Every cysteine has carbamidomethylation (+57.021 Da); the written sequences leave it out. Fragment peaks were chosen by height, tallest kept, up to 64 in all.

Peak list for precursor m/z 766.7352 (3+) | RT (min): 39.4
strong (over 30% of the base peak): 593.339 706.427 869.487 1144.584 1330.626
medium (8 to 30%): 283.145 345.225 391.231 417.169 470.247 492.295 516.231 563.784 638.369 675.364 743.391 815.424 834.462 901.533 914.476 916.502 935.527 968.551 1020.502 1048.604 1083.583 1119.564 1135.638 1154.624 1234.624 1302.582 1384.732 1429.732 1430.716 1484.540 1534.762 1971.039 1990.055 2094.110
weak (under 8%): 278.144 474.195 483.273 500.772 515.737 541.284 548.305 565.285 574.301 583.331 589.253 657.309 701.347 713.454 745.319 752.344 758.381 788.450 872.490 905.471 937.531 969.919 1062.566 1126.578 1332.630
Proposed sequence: YFYNKVVTEADVYITFGIR (0.99)
Calculated mass: 2297.1732 Da | Precursor error: +4.6 ppm | Cleavages seen: 11 of 18 | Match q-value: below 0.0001 | Protein: Complement C5 (C5, P01031) | Location: 254-272 | Order not fixed by the main ion series: Y1-Y3, N4-V6, T8-E9, G17-R19
Peaks accounted for: a2 = 283.15; y3 = 345.23; b3 = 474.20; y4 = 492.30; b9-H2O(2+) = 563.78; y5 = 593.34; b11-NH3(2+) = 657.31; y6 = 706.43; b6 = 815.42; y7 = 869.49; b7 = 914.48; y8 = 968.55; y9 = 1083.58; b9-H2O = 1126.58; b9 = 1144.58; y10 = 1154.62; b11 = 1330.63; y12 = 1384.73; y17-NH3 = 1971.04

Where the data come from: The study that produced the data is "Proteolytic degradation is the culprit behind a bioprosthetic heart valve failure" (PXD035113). Biological source: Homo sapiens. Digestion: trypsin. Instrument of acquisition: maXis.